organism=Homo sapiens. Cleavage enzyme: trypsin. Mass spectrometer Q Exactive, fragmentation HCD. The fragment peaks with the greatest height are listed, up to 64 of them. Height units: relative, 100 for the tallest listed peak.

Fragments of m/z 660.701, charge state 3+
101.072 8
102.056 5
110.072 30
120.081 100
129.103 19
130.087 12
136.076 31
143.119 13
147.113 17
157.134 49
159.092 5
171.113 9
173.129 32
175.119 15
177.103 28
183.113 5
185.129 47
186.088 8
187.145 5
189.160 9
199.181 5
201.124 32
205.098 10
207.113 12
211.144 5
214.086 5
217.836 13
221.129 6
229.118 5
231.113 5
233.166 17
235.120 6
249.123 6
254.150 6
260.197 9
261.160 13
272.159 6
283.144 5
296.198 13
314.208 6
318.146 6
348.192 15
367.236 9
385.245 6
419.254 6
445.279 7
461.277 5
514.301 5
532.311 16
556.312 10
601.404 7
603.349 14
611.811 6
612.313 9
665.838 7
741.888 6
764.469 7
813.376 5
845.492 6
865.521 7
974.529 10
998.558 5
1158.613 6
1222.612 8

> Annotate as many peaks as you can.
147.11 (y1 +K), 260.20 (y2 +L), 445.28 (y4 +GQ), 532.31 (y5 +S), 603.35 (y6 +A), 845.49 (y7 +K(gg)), 974.53 (y8 +E), 1222.61 (y10 +TM(ox)), 611.81 (y10^2+), 741.89 (y12^2+ +FL), 185.13 (b2 +LA), 385.25 (b4 +IS), 129.10 (y1-H2O), 130.09 (y1-NH3), 514.30 (y5-H2O), 1158.61 (y10-CH4SO), 367.24 (b4-H2O), 157.13 (a2), 254.15 (int(AIS-H2O)), 272.16 (int(AIS)), 296.20 (int(ISL-H2O)), 314.21 (int(ISL)), 348.19 (int(SLF)), 461.28 (int(ISLF)), 101.07 (Imm-Q), 102.06 (Imm-E), 120.08 (Imm-F), 612.31 (y10^2+ isotope)

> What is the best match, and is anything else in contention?
1. LAISLFLTM(ox)EK(gg)ASGQLK (0.98)